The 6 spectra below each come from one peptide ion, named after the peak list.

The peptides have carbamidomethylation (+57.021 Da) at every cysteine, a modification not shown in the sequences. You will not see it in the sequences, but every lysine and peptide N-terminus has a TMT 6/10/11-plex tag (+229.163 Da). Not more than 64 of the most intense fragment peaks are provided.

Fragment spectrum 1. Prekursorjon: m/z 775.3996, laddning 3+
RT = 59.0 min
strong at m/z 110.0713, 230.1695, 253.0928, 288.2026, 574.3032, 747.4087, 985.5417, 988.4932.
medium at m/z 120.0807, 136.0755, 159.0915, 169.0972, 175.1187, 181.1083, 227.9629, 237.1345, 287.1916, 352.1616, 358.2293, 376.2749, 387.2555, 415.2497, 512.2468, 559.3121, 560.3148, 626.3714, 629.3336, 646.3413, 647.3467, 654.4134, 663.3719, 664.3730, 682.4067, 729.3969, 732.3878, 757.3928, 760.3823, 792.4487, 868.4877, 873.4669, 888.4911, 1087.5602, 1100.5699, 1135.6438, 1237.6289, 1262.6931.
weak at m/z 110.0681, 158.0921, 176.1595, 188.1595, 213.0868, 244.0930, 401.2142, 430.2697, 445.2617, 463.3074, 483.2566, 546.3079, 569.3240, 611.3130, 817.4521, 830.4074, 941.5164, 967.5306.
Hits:
* TNEWIDVHDPATNQVVTR (99%)
PTMs: only the fixed ones | Precursor mass error: +0.4 ppm | Explained intensity: 58%
Peak identities:
- y1, 175.12
- y7, 817.45
- y8, 888.49
- y9, 985.54
- y10, 1100.57
- y11, 1237.63
- b2, 445.26
- b3, 574.30
- b4, 760.38
- b5, 873.47
- b6, 988.49
- b7, 1087.56
- y1-NH3, 158.09
- y9-H2O, 967.53
- a3, 546.31
- a4, 732.39
- int(PA), 169.10
- int(DP), 213.09
- int(VH), 237.13
- int(NE), 244.09
- int(HD), 253.09
- int(DVH), 352.16
- int(PATNQ), 512.25
- int(PATNQV), 611.31
- H immonium, 110.07
- W immonium, 159.09
- whole tag, 230.17

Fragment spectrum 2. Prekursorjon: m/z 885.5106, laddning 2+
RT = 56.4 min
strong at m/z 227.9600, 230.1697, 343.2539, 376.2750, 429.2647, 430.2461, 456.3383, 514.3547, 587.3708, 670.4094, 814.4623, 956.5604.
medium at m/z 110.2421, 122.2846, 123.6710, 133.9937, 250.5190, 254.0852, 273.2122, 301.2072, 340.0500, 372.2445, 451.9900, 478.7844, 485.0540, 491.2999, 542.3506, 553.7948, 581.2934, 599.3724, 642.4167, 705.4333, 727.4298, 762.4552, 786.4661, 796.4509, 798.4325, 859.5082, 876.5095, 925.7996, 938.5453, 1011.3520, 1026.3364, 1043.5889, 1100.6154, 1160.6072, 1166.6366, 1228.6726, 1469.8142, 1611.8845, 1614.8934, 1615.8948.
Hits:
* AAGLGAGSPPGTLDK (99%)
PTMs: only the fixed ones | Precursor mass error: -1.3 ppm | Explained intensity: 67%
Peak identities:
- y1, 376.28
- y2, 491.30
- y4, 705.43
- y5, 762.46
- y6, 859.51
- y7, 956.56
- y7++, 478.78
- y8, 1043.59
- y9, 1100.62
- y11, 1228.67
- y14, 1469.81
- b1, 301.21
- b2, 372.24
- b3, 429.26
- b4, 542.35
- b5, 599.37
- b6, 670.41
- b7, 727.43
- b8, 814.46
- b12, 1166.64
- y7-H2O, 938.55
- b8-H2O, 796.45
- a1, 273.21
- a4, 514.35
- a6, 642.42
- a8, 786.47
- p-H2O++, 876.51
- int(PPGTLD), 581.29
- whole tag, 230.17

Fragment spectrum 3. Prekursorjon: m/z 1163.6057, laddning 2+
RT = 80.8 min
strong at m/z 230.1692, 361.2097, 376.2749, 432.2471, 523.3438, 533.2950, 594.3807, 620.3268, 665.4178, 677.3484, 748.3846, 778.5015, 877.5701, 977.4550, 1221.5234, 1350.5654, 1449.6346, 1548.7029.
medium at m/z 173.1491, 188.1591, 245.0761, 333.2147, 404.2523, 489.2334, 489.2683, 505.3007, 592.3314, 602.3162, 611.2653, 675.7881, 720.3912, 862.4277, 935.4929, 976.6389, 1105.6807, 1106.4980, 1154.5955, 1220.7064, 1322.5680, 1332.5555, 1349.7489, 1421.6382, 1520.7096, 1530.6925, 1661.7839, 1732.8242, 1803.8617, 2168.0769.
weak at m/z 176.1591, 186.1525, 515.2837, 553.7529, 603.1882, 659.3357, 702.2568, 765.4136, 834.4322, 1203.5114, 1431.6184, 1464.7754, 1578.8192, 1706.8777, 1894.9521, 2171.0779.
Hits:
* MATSGANDEDEVVIAAFK (99%)
PTMs: only the fixed ones | Precursor mass error: +1.7 ppm | Explained intensity: 93%
Peak identities:
- y1, 376.27
- y2, 523.34
- y3, 594.38
- y4, 665.42
- y5, 778.50
- y6, 877.57
- y7, 976.64
- y8, 1105.68
- y9, 1220.71
- y10, 1349.75
- y11, 1464.78
- y12, 1578.82
- y14, 1706.88
- y16, 1894.95
- b1, 361.21
- b2, 432.25
- b3, 533.30
- b4, 620.33
- b5, 677.35
- b6, 748.38
- b7, 862.43
- b8, 977.46
- b9, 1106.50
- b10, 1221.52
- b11, 1350.57
- b12, 1449.63
- b13, 1548.70
- b14, 1661.78
- b15, 1732.82
- b16, 1803.86
- b3-H2O, 515.28
- b4-H2O, 602.32
- b5-H2O, 659.34
- b10-H2O, 1203.51
- b11-H2O, 1332.56
- b12-H2O, 1431.62
- b13-H2O, 1530.69
- a1, 333.21
- a2, 404.25
- a3, 505.30
- a4, 592.33
- a6, 720.39
- a7, 834.43
- a11, 1322.57
- a12, 1421.64
- a13, 1520.71
- p-H2O++, 1154.60
- int(DE), 245.08
- whole tag, 230.17

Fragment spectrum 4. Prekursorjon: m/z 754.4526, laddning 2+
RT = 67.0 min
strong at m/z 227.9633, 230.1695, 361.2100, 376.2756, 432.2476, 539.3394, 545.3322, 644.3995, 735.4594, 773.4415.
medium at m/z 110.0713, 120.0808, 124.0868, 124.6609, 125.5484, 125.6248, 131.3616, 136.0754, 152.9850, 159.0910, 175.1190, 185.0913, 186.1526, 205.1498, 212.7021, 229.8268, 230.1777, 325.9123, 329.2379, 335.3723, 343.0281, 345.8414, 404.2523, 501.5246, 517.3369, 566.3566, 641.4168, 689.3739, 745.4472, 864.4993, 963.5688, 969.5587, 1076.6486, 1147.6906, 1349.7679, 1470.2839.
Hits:
* MAIVEPVYK (99%)
PTMs: only the fixed ones | Precursor mass error: +1.4 ppm | Explained intensity: 67%
Peak identities:
- y1, 376.28
- y2, 539.34
- y4, 735.46
- y5, 864.50
- y6, 963.57
- y7, 1076.65
- y8, 1147.69
- b1, 361.21
- b2, 432.25
- b3, 545.33
- b4, 644.40
- b5, 773.44
- b7, 969.56
- a2, 404.25
- a3, 517.34
- p-H2O++, 745.45
- Y immonium, 136.08
- whole tag, 230.17

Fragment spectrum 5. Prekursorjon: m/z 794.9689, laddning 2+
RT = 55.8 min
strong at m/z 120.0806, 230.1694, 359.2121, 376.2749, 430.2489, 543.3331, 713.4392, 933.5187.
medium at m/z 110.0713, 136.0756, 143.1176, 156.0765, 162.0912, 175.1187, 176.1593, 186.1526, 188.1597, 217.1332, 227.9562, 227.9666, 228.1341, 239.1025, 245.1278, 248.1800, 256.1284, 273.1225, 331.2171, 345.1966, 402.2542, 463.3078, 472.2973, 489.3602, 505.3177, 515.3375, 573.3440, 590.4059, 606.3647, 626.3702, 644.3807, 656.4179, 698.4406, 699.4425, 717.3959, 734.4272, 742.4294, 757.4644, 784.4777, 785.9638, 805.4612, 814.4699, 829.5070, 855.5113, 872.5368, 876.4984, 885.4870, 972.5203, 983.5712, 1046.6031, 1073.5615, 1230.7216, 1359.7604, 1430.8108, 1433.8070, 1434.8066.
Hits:
* EALLGAAQTEK (99%)
PTMs: only the fixed ones | Precursor mass error: -0.3 ppm | Explained intensity: 60%
Peak identities:
- y1, 376.27
- y2, 505.32
- y3, 606.36
- y4, 734.43
- y5, 805.46
- y6, 876.50
- y7, 933.52
- y8, 1046.60
- y10, 1230.72
- b1, 359.21
- b2, 430.25
- b3, 543.33
- b4, 656.42
- b5, 713.44
- b6, 784.48
- b7, 855.51
- b8, 983.57
- y4-NH3, 717.40
- a1, 331.22
- a2, 402.25
- a3, 515.34
- p-H2O++, 785.96
- whole tag, 230.17

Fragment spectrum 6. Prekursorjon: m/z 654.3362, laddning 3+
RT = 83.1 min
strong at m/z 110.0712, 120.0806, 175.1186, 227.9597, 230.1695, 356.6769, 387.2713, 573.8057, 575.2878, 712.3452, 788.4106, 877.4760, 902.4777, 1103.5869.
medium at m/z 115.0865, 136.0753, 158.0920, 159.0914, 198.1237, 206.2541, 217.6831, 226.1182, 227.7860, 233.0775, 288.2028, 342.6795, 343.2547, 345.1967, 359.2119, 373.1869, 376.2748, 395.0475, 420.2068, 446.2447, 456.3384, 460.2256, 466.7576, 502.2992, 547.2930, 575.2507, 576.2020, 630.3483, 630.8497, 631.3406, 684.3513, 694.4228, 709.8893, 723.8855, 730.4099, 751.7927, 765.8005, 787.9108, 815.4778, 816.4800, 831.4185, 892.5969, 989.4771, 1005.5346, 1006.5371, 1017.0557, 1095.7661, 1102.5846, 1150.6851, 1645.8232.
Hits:
* ESEHFPQFVEDLVR (99%)
PTMs: only the fixed ones | Precursor mass error: -1.3 ppm | Explained intensity: 52%
Peak identities:
- y1, 175.12
- y3, 387.27
- y4, 502.30
- y5, 631.34
- y6, 730.41
- y7, 877.48
- y8, 1005.53
- y9, 1102.58
- b1, 359.21
- b2, 446.24
- b3, 575.29
- b4, 712.35
- b4++, 356.68
- y1-NH3, 158.09
- a3, 547.29
- a4, 684.35
- int(PQ-CO), 198.12
- int(PQ), 226.12
- int(FPQ), 373.19
- H immonium, 110.07
- F immonium, 120.08
- whole tag, 230.17
- y8 M+1, 1006.54

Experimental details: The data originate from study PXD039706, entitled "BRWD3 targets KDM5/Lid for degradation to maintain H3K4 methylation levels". organism=Drosophila melanogaster. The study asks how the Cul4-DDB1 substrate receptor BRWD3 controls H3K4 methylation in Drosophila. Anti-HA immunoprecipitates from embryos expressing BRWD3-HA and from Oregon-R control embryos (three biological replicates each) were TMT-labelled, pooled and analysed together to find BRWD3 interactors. For digestion, trypsin was used. Setup: Orbitrap Fusion, HCD.